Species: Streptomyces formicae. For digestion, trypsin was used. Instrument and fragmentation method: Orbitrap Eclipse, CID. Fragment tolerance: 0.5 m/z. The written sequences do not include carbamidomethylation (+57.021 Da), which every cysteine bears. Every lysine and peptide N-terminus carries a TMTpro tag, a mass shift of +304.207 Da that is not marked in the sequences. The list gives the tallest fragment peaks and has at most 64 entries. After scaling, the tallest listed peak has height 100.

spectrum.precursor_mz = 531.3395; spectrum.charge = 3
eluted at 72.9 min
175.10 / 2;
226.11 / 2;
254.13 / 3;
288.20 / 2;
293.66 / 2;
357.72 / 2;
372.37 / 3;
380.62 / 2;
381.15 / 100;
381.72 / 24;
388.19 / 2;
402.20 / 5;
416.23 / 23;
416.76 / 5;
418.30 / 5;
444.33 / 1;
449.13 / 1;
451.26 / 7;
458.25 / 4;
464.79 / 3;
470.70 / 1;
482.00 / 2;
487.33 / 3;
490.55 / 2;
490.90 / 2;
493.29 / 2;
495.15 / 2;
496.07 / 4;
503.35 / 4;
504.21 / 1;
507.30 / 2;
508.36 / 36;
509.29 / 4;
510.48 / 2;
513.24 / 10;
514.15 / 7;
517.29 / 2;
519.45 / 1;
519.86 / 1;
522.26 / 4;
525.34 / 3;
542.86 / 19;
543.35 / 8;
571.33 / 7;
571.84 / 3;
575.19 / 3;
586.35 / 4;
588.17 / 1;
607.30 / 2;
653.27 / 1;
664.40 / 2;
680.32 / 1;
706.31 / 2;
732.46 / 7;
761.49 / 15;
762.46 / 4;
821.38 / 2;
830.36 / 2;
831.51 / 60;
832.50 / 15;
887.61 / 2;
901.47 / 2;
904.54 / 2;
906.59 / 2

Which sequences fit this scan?
1. IGISGVPGVGK, probability 99%

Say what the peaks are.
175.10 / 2 [unknown];
226.11 / 2 [unknown];
254.13 / 3 [unknown];
288.20 / 2 [unknown];
293.66 / 2 [unknown];
357.72 / 2 [b5-18^2+];
372.37 / 3 [unknown];
380.62 / 2 [unknown];
381.15 / 100 [y5^2+];
381.72 / 24 [unknown];
388.19 / 2 [unknown];
402.20 / 5 [unknown];
416.23 / 23 [b6^2+];
416.76 / 5 [unknown];
418.30 / 5 [b1];
444.33 / 1 [unknown];
449.13 / 1 [unknown];
451.26 / 7 [y1];
458.25 / 4 [unknown];
464.79 / 3 [b7^2+];
470.70 / 1 [unknown];
482.00 / 2 [unknown];
487.33 / 3 [unknown];
490.55 / 2 [unknown];
490.90 / 2 [unknown];
493.29 / 2 [unknown];
495.15 / 2 [unknown];
496.07 / 4 [unknown];
503.35 / 4 [unknown];
504.21 / 1 [unknown];
507.30 / 2 [unknown];
508.36 / 36 [y2];
509.29 / 4 [y2 iso1];
510.48 / 2 [unknown];
513.24 / 10 [unknown];
514.15 / 7 [unknown];
517.29 / 2 [unknown];
519.45 / 1 [unknown];
519.86 / 1 [unknown];
522.26 / 4 [unknown];
525.34 / 3 [unknown];
542.86 / 19 [b9^2+];
543.35 / 8 [unknown];
571.33 / 7 [unknown];
571.84 / 3 [unknown];
575.19 / 3 [unknown];
586.35 / 4 [unknown];
588.17 / 1 [unknown];
607.30 / 2 [y3];
653.27 / 1 [unknown];
664.40 / 2 [unknown];
680.32 / 1 [unknown];
706.31 / 2 [unknown];
732.46 / 7 [b5];
761.49 / 15 [y5];
762.46 / 4 [y5 iso1];
821.38 / 2 [unknown];
830.36 / 2 [unknown];
831.51 / 60 [b6];
832.50 / 15 [b6 iso1];
887.61 / 2 [unknown];
901.47 / 2 [unknown];
904.54 / 2 [unknown];
906.59 / 2 [unknown]

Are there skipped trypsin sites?
Zero missed sites.

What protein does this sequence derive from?
Putative periplasmic protein kinase ArgK and related GTPases of G3E family (KY5_0407, A0A291Q1P8), residues 57 to 67; number of other genes with the same peptide: 1.